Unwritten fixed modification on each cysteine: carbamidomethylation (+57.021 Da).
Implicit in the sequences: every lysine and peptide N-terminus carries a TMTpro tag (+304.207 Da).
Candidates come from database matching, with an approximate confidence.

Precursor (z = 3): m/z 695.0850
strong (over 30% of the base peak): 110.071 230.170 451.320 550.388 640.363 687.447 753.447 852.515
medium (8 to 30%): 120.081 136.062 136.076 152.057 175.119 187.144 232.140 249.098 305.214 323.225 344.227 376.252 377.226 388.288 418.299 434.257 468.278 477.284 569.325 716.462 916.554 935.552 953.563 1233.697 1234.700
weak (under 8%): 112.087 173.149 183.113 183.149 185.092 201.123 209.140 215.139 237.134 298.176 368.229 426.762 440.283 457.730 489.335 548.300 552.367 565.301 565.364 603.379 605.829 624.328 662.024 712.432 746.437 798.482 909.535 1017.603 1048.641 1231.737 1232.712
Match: YTALVTLTTQHVK
Confidence: secure
Chemical formula: C83[13C]14H161N19[15N]4O26
Share of listed intensity explained: 66%
Backbone bonds with an ion: 11 of 12
Source protein: Microtubule-actin cross-linking factor 1, isoforms 1/2/3/4/5 (MACF1, Q9UPN3)
Residues: 1392-1404
Measured neutral mass: 2082.233 Da
Peaks accounted for:
110.071  imm(H)
136.076  imm(Y)
183.113  int VT-H2O
187.144  int TL-CO
201.123  int VT
209.140  int HV-CO
215.139  int TL
237.134  int HV
305.214  cleaved tag
344.227  y3++
440.283  a1+
451.320  y1+
468.278  b1+
550.388  y2+
569.325  b2+
640.363  b3+
687.447  y3+
753.447  b4+
798.482  y4-NH3+
852.515  b5+
916.554  y5+
935.552  b6-H2O+
953.563  b6+
1017.603  y6+
1048.641  b7-H2O+
1231.737  y8+

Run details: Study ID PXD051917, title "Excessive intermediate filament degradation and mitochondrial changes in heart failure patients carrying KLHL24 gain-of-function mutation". The sample derives from Homo sapiens. The protease used was trypsin. Fragmentation: HCD; instrument: Orbitrap Exploris 480.